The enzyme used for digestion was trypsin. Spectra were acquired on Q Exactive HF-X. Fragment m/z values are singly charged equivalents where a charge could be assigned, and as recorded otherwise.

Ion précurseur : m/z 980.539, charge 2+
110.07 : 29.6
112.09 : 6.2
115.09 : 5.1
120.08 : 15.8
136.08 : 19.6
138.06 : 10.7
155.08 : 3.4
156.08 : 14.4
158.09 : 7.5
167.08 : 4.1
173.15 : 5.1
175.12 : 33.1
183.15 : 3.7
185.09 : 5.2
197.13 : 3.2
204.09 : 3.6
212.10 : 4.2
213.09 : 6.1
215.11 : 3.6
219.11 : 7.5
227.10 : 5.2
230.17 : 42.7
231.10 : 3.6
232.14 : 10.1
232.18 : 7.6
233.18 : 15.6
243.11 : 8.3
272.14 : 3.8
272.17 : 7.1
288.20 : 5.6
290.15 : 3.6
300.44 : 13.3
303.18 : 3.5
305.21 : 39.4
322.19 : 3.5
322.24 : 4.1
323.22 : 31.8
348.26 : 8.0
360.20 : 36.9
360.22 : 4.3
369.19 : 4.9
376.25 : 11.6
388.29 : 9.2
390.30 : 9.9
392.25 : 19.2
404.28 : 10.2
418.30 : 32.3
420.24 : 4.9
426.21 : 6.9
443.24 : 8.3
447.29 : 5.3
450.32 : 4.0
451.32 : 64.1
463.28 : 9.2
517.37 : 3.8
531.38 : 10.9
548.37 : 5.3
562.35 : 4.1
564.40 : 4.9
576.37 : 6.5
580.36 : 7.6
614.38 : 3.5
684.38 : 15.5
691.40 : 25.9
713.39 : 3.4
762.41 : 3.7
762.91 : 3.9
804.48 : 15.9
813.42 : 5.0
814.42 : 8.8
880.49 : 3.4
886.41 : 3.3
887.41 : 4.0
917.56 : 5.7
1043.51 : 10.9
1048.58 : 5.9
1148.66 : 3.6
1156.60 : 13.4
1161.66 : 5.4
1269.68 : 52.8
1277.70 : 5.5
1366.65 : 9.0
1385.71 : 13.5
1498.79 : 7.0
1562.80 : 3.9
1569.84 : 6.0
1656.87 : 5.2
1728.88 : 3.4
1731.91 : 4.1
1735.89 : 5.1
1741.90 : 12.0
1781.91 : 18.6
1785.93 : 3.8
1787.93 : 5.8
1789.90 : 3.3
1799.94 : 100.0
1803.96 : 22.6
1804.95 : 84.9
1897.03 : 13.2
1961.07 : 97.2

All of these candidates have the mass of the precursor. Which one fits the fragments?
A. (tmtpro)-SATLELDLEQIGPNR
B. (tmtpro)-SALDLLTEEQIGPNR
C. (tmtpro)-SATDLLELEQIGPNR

Option B, (tmtpro)-SALDLLTEEQIGPNR.

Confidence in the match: 0.99
Identified fragments:
imm. R-NH3: 112.09
y_1-NH3: 158.09
y_1: 175.12
y_2-NH3: 272.14
whole tag: 305.21
y_3-NH3: 369.19
b_1: 392.25
y_4-NH3: 426.21
y_4: 443.24
b_2: 463.28
a_3: 548.37
b_3: 576.37
y_6: 684.38
b_4: 691.40
b_5: 804.48
y_7: 813.42
b_6: 917.56
y_9: 1043.51
y_10: 1156.60
y_11: 1269.68